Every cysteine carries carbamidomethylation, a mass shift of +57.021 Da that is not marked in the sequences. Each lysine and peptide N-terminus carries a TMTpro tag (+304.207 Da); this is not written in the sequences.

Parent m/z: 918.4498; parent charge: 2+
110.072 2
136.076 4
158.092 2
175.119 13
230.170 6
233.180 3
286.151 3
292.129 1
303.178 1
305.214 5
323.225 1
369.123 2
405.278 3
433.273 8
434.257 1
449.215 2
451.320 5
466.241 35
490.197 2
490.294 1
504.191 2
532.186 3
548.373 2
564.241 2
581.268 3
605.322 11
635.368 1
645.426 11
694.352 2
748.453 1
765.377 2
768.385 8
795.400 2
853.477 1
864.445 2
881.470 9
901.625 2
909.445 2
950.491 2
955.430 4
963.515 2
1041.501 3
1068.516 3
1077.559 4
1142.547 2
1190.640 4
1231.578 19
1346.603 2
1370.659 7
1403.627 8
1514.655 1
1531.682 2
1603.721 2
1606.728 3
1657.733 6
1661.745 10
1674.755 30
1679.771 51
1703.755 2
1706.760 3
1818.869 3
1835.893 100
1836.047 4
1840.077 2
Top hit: QGDYICTLDYQR
Confidence: 0.99
Modifications: only the fixed ones; Formula: C73[13C]7H123N19[15N]2O26S; Precursor error: +0.3 ppm; Intensity explained: 60%; Cleavages seen: 11 of 11; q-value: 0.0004; Taxon: Python bivittatus; Order not fixed by the main ion series: none
Peak labels: 175.119 = y1 +R, 303.178 = y2 +Q, 466.241 = y3 +Y, 581.268 = y4 +D, 694.352 = y5 +L, 795.400 = y6 +T, 955.430 = y7 +C, 1068.516 = y8 +I, 1231.578 = y9 +Y, 1346.603 = y10 +D, 1403.627 = y11 +G, 433.273 = b1 +Q, 490.294 = b2 +G, 605.322 = b3 +D, 768.385 = b4 +Y, 881.470 = b5 +I, 1041.501 = b6 +C, 1142.547 = b7 +T, 1370.659 = b9 +LD, 158.092 = y1-17, 286.151 = y2-17, 449.215 = y3-17, 564.241 = y4-17, 864.445 = b5-17, 405.278 = a1, 853.477 = a5, 909.445 = precursor-18^2+, 1835.893 = precursor, 490.197 = internal CTLD, 136.076 = imm(Y), 305.214 = whole tag

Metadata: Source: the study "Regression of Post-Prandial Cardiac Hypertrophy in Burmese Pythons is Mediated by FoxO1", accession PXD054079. The sample originates from Python bivittatus. Sample conditions: material: heart ventricle tissue; mixed: pooled feeding timepoints (TMT multiplex). Proteins were subjected to digestion with trypsin. The spectra were recorded on Q Exactive HF-X. Peaks come from MaxQuant's processed lists, in which most multiply charged fragments are given as 1+.